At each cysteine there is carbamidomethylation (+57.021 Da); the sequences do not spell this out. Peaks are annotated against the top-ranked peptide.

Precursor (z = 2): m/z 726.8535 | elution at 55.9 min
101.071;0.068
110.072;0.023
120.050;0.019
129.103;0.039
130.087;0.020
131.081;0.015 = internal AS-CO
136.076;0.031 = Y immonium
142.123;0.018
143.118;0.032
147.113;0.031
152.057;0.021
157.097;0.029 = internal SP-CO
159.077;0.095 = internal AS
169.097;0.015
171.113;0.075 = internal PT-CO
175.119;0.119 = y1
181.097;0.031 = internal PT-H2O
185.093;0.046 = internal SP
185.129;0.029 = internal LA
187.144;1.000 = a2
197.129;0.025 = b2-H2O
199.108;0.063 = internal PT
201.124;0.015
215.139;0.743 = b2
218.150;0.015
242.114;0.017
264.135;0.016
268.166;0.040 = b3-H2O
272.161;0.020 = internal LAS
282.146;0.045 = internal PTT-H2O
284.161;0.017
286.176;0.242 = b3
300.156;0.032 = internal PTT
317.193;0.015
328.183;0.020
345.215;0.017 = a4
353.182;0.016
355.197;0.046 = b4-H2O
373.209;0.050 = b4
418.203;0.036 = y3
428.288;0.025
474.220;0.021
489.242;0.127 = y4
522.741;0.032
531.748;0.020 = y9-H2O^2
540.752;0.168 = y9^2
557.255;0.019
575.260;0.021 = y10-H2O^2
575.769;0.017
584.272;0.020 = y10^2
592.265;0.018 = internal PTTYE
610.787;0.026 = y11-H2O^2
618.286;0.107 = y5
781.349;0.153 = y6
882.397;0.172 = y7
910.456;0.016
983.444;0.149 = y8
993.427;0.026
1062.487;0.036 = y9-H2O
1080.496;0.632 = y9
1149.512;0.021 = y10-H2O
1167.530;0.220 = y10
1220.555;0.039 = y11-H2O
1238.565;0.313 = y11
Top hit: TLASPTTYEANER
Match probability: 0.99
Modified residues: none
Monoisotopic mass: 1451.6892 Da
Mass error: +2.2 ppm
Share of listed intensity explained: 90%
Bond coverage: 10 of 12
Taxon: Caenorhabditis elegans
Precursor neutral mass: 1451.692 Da
Residues whose order the peaks leave open: T1-L2, N11-E12

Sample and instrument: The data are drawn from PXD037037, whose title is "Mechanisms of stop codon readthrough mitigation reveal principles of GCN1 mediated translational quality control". The study covers Caenorhabditis elegans and Homo sapiens. Proteins were subjected to digestion with trypsin. Instrument used: Q Exactive HF. Fragmentation used: HCD.